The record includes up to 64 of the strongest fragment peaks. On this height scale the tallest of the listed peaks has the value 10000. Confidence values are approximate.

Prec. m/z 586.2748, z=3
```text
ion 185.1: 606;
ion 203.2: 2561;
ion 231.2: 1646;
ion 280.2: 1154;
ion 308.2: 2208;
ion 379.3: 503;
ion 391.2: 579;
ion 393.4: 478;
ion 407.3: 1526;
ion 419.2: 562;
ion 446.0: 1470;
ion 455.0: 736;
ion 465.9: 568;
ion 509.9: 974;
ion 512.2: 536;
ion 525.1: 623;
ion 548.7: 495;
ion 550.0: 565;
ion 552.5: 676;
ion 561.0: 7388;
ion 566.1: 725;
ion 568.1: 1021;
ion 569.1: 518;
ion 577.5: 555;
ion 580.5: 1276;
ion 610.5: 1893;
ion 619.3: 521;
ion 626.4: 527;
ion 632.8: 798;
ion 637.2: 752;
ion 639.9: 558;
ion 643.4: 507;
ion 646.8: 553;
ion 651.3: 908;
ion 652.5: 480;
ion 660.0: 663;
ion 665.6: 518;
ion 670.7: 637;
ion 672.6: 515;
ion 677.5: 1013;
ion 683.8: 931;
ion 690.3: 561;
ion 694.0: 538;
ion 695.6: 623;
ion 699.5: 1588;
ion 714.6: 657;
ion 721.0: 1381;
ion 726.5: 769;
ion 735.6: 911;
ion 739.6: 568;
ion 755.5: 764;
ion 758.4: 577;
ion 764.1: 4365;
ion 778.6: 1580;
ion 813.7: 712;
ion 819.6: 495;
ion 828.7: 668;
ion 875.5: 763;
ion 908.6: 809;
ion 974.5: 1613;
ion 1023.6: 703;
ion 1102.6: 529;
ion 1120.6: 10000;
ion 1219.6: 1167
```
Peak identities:
393.4,y3 +FVK
651.3,y5 +EE
908.6,y7 +EK
455.0,y7^2+
1023.6,y8 +D
1120.6,y9 +P
561.0,y9^2+
1219.6,y10 +V
610.5,y10^2+
407.3,y10^3+
683.8,y11^2+ +F
764.1,y12^2+ +C(+57.02)
509.9,y12^3+
231.2,b2 +TE
391.2,b3 +C(+57.02)
637.2,b5 +FV
446.0,y7-18^2+
1102.6,y9-18
619.3,b5-18
203.2,a2
580.5,prec-18^3+
652.5,y5 M+1
Plausible peptides:
1. TEC(+57.02)FVPDEKEEFVK (very high, 99%)
Chemical formula: C78H117N17O27S
Monoisotopic mass: 1755.8026 Da
Precursor error: +0.0 ppm
Explained intensity: 56%
Cleavages seen: 8 of 13
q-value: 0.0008
From protein: Myosin-6 (LOC110087834, A0ABM5EJ37)
Protein positions: 35-48
Species: Pogona vitticeps
Order not fixed by the main ion series: T1-E2, E8-K9, F12-K14

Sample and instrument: The sample under study is from Pogona vitticeps. Protease used: trypsin. The data come from Orbitrap Fusion Lumos. Fragment m/z values are accurate only to about 0.5.